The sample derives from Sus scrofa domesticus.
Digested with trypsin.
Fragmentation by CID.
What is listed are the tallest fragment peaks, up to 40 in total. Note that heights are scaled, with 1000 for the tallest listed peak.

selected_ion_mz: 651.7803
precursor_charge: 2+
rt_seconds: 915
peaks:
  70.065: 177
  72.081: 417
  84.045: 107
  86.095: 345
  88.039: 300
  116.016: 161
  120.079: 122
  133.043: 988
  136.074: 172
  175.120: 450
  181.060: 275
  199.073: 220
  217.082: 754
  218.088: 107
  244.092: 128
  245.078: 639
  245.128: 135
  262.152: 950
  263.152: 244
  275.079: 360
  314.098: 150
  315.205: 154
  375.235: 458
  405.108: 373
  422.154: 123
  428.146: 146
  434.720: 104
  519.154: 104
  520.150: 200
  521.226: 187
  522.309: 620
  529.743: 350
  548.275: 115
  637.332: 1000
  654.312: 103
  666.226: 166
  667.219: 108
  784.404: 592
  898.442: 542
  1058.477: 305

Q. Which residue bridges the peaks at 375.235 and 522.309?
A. The interval measures 147.074 and matches phenylalanine (F), residue mass 147.068.

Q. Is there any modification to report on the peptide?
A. Yes. On the peptide: carbamidomethylation on C3.

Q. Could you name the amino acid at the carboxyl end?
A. Arginine (R).

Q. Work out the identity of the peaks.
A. Imm-E-18 84.045; Imm-L/I 86.095; a1 88.039; Imm-F 120.079; Imm-C(cam) 133.043; y1 175.120; a2 217.082; b2 245.078; y2-17 245.128; y2 262.152; y3 375.235; b3 405.108; int(C[Carbamidomethyl]NF) 422.154; b4 519.154; y8-17^2 521.226; y4 522.309; y8^2 529.743; y5 637.332; b5 666.226; y6 784.404; y7 898.442; y8 1058.477

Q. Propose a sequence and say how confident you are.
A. DEC[Carbamidomethyl]NFDFISR
Match confidence: very strong

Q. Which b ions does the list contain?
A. b2, b3, b4 and b5.

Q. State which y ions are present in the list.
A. y1, y2, y3, y4, y5, y6, y7 and y8.

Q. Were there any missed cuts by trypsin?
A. No.